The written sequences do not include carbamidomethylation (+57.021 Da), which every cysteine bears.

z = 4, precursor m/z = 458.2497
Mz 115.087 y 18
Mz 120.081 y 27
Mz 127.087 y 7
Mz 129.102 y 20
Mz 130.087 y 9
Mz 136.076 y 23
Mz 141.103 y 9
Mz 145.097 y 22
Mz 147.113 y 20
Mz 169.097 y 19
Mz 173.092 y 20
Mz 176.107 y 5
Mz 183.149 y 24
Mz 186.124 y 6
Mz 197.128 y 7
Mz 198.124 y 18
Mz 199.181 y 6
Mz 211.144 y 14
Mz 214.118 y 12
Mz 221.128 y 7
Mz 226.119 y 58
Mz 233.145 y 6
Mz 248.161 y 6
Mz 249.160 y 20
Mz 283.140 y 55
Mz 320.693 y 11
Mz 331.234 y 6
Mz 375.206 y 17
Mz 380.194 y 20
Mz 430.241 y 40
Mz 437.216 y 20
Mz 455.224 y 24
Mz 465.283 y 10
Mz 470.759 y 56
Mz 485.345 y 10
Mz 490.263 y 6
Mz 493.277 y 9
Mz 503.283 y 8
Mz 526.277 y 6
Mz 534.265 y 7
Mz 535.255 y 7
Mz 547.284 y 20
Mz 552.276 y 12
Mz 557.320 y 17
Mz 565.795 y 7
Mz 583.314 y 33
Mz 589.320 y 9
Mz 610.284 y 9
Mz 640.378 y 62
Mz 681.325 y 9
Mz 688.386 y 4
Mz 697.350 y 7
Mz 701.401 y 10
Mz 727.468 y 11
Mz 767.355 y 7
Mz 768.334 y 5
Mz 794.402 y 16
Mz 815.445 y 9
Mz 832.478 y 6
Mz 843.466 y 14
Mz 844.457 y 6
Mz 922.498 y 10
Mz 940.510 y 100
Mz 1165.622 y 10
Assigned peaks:
m/z 129.102: y1-H2O
m/z 130.087: y1-NH3
m/z 145.097: a2
m/z 147.113: y1
m/z 173.092: b2
m/z 283.140: PAN internal
m/z 331.234: y3
m/z 380.194: PANP internal
m/z 437.216: b5-H2O
m/z 455.224: b5
m/z 470.759: y9(2+)
m/z 493.277: PANPL internal
m/z 503.283: y5
m/z 526.277: y10-NH3(2+)
m/z 534.265: b6-H2O
m/z 535.255: b6-NH3
m/z 552.276: b6
m/z 583.314: y11(2+)
m/z 610.284: PPKDGD internal
m/z 688.386: y13(2+)
m/z 843.466: y8
m/z 922.498: y9-H2O
m/z 940.510: y9
m/z 1165.622: y11
Candidate: ATPANPLPQPPKDGDAIK
Confidence: firm, 99%
Chemical formula: C81H132N22O26
Mass error: +0.8 ppm
Backbone bonds with an ion: 9 of 17

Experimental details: The sample comes from Homo sapiens. Enzymatic digestion was performed using trypsin. Peptides were fragmented with HCD.